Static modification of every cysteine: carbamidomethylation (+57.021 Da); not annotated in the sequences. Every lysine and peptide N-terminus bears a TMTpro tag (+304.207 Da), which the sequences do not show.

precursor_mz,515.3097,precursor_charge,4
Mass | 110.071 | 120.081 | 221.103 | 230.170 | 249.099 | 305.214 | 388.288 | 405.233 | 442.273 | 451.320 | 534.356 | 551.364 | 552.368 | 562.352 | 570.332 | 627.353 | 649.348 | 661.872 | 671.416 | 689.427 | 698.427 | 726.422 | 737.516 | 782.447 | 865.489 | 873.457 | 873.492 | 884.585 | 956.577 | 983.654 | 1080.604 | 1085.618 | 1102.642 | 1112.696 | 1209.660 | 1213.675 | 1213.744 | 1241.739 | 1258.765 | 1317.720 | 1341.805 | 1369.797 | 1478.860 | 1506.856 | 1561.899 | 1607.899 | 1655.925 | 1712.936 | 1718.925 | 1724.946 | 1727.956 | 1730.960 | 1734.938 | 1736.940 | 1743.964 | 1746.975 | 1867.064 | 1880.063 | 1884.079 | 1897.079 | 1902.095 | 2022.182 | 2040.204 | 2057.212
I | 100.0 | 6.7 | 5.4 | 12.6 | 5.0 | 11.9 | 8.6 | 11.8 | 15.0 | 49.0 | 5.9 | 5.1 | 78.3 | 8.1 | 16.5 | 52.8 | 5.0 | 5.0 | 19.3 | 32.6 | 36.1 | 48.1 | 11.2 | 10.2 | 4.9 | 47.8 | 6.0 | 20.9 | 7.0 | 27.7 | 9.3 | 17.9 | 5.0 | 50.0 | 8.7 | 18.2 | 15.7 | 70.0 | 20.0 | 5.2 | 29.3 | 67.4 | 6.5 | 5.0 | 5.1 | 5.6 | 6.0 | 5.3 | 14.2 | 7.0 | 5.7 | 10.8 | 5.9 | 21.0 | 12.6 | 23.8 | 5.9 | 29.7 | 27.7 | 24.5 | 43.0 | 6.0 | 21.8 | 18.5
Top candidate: KFVEEQHTK (confidence 0.99)
Chemical formula: C75[13C]21H155N17[15N]6O25 | Error: +0.3 ppm | Matched intensity: 47% | Cleavages seen: 8 of 8 | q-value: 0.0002 | Protein's organism: Rattus norvegicus | Neutral mass: 2057.210 Da | Residues the ladder does not order: none
Peak identities:
  110.07 imm H
  120.08 imm F
  305.21 whole tag
  451.32 y1+
  534.36 y2-H2O+
  552.37 y2+
  671.42 y3-H2O+
  689.43 y3+
  737.52 b1+
  884.59 b2+
  983.65 b3+
  1112.70 b4+
  1213.74 a5+
  1241.74 b5+
  1341.81 a6+
  1369.80 b6+
  1478.86 a7+
  1506.86 b7+
  1607.90 b8+

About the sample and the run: The biological source of the sample is Rattus norvegicus. Sample conditions: material: hippocampus; time: young adult (8 weeks old at start); tmt mix: ethanol gavage and water gavage rats; fraction: 8. Proteolysis: trypsin. Acquisition instrument: Q Exactive HF.